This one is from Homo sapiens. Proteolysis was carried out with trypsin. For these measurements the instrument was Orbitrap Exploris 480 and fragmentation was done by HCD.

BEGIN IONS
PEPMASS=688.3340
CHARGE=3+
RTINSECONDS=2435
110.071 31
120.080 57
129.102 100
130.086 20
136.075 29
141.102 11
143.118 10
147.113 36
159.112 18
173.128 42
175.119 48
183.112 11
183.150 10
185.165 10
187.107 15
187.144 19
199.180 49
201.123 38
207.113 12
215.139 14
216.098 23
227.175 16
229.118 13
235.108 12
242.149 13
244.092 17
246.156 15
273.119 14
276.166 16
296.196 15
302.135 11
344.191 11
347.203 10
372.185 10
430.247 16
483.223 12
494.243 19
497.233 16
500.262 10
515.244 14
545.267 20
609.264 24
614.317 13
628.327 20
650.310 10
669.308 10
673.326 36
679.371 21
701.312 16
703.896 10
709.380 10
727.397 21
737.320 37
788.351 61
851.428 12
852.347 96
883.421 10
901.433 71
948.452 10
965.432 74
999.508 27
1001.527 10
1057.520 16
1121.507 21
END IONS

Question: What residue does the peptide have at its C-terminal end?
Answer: R, that is, arginine.

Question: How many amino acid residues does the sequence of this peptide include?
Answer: It has 19 residues.

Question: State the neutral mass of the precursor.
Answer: Result 2061.980 Da; calc: (m/z − 1.00728) × 3.

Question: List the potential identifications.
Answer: LSLQDAVSQGVIDQDM(+15.99)ATR
Posterior probability: 90%

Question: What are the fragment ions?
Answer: 173.128: a2+; 175.119: y1+; 183.112: b2-H2O+; 201.123: b2+; 273.119: internal SQG; 276.166: y2+; 296.196: b3-H2O+; 347.203: y3+; 372.185: internal VSQG; 483.223: y8++; 494.243: y4+; 545.267: y5-CH4SO+; 609.264: y5+; 628.327: b6+; 673.326: y6-CH4SO+; 709.380: b7-H2O+; 727.397: b7+; 737.320: y6+; 788.351: y7-CH4SO+; 852.347: y7+; 901.433: y8-CH4SO+; 965.432: y8+; 999.508: b10+; 1057.520: y10-CH4SO+